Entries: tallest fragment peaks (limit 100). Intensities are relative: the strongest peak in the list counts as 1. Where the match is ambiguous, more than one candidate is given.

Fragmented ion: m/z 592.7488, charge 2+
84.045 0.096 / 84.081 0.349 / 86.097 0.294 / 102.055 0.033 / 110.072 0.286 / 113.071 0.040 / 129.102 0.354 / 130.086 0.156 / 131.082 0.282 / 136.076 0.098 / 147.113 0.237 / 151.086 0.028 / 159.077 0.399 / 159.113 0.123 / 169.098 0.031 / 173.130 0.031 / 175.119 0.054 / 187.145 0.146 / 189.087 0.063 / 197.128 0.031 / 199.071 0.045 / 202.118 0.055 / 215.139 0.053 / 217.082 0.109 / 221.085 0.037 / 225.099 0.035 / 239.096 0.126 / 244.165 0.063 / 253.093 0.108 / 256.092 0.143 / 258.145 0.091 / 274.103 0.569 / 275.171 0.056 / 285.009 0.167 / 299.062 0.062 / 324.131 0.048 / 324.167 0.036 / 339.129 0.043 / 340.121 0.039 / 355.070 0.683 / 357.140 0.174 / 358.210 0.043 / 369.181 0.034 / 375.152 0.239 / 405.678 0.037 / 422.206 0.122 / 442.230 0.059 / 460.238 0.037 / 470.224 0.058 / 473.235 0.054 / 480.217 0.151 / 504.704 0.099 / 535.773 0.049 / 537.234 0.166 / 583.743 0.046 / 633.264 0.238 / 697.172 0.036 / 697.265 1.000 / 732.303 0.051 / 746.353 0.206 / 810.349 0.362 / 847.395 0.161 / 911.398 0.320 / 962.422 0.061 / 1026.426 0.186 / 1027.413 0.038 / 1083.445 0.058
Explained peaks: y1 +K at 147.113, y2 +Q at 275.171, y3 +M[+15.9949] at 422.206, y4 +D at 537.234, y5 +C[+57.0215] at 697.265, y6 +L at 810.349, y6++ at 405.678, y7 +T at 911.398, y8 +D at 1026.426, y9 +G at 1083.445, b2 +TG at 159.077, b3 +D at 274.103, b4 +T at 375.152, y1-H2O at 129.102, y1-NH3 at 130.086, y2-NH3 at 258.145, y3-CH4SO at 358.210, y4-CH4SO at 473.235, y5-CH4SO at 633.264, y6-CH4SO at 746.353, y7-CH4SO at 847.395, y8-CH4SO at 962.422, b3-H2O at 256.092, b4-H2O at 357.140, b5-H2O at 470.224, a2 at 131.082, precursor-H2O++ at 583.743, internal TL-CO at 187.145, internal DT-CO at 189.087, internal TL-H2O at 197.128, internal DT-H2O at 199.071, internal TL at 215.139, internal DT at 217.082, immonium Q-NH3 at 84.045, immonium K-NH3 at 84.081, immonium L/I at 86.097
Proposed peptide: TGDTLC[+57.0215]DM[+15.9949]QK [firm]
PTMs: carbamidomethylation on C6 and oxidation on M8; Formula: C45H77N13O20S2; Precursor mass error: -1.6 ppm; Cleavages seen: 9 of 9; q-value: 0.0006; Order taken from the database: none

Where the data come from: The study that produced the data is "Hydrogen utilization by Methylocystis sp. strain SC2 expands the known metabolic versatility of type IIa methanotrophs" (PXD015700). Derived from Methylocystis hydrogenophila. Sample conditions: strain: SC2; material: cells. The protein sample was treated with trypsin for digestion. The data come from Q Exactive.